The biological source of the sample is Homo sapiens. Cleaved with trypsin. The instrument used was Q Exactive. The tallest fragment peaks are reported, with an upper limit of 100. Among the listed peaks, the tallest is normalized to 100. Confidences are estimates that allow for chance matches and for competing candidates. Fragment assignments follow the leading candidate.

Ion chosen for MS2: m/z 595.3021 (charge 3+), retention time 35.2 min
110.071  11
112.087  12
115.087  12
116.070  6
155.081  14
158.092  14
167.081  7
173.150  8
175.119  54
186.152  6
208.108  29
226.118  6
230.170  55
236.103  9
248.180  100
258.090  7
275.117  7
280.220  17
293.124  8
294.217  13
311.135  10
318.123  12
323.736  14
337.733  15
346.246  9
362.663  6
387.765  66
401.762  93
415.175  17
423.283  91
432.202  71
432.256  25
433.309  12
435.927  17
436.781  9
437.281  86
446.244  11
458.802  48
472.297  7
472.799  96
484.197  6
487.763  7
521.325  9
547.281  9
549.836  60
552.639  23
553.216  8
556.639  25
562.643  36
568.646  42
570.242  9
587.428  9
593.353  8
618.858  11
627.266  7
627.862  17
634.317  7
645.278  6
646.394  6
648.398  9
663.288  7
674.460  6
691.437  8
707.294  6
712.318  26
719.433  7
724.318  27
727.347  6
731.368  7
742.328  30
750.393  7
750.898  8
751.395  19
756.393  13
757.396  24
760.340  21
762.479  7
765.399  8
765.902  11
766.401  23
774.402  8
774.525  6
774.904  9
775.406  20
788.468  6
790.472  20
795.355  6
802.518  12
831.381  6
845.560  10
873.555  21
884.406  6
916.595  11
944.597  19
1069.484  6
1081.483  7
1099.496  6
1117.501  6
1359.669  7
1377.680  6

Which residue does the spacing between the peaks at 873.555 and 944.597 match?
Spacing 71.042 -> alanine (A), residue mass 71.037.

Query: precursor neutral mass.
1782.884 Da = 3 × (m/z − 1.00728).

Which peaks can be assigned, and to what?
175.12 = y_1, 432.20 = y_3, 587.43 = b_1, 294.22 = b_1^2, 674.46 = b_2, 337.73 = b_2^2, 802.52 = b_3, 401.76 = b_3^2, 873.56 = b_4, 437.28 = b_4^2, 944.60 = b_5, 472.80 = b_5^2, 521.33 = b_6^2, 549.84 = b_7^2, 593.35 = b_8^2, 158.09 = y_1-NH3, 318.12 = y_2-NH3, 415.18 = y_3-NH3, 645.28 = y_6-H3PO4, 742.33 = y_7-H3PO4, 884.41 = y_9-H3PO4, 1099.50 = y_11-H3PO4, 627.86 = b_9-H3PO4^2, 774.53 = a_3, 845.56 = a_4, 916.60 = a_5, 562.64 = precursor-H3PO4^3, 226.12 = int(APG), 112.09 = imm. R-NH3, 230.17 = intact tag

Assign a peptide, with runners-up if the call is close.
[+229.1629]-K[+229.1629]SQAAPGSS[+79.9663]PC[+57.0215]R (prob. 0.95)

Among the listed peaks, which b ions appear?
b1, b2, b3, b4, b5, b6, b7 and b8.

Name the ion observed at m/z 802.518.
The ion b_3 accounts for m/z 802.518: the first 3 residues (KSQ), charge 1+.